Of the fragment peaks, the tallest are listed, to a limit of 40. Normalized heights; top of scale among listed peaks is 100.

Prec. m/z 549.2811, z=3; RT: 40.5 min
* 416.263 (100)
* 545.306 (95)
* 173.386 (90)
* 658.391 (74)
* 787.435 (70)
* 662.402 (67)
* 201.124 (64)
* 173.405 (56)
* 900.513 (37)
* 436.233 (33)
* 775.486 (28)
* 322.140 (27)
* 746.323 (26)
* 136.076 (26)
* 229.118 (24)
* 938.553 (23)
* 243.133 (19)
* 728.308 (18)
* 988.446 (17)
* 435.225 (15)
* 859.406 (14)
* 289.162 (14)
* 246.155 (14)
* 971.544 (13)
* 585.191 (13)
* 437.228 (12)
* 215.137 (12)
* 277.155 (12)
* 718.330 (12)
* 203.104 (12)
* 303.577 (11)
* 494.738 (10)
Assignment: DLTTDEALELEGLAR
Est. probability: 99%
Formula: C69H116N18O28; Precursor mass error: +0.5 ppm; Bond coverage: 8 of 14; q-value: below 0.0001; Protein match: Isoleucine--tRNA ligase (ileS, A0A0D8FWJ5); Protein positions: 971-985; Species: Ferrimicrobium acidiphilum; Specificity: one end was not made by the enzyme; Order not shown by the fragments: D1-L2, T3-E6, G12-L13, A14-R15
Assignments: 201.124 [a2], 203.104 [internal TT], 215.137 [internal LT], 229.118 [b2], 243.133 [internal LE], 246.155 [y2], 416.263 [y4], 545.306 [y5], 658.391 [y6], 718.330 [a7], 728.308 [b7-18], 746.323 [b7], 787.435 [y7], 859.406 [b8], 900.513 [y8], 971.544 [y9], 988.446 [b9]

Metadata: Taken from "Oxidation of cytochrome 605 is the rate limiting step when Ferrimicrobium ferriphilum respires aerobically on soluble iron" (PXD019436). The sample under study is from Ferrimicrobium acidiphilum DSM 19497. Sample details: run type: fraction series; strain: DSM 19497; material: cells; fraction: basic reverse phase fraction 05. The enzyme used for digestion was trypsin. Peptides were fragmented with HCD and the spectra were recorded on Orbitrap Fusion.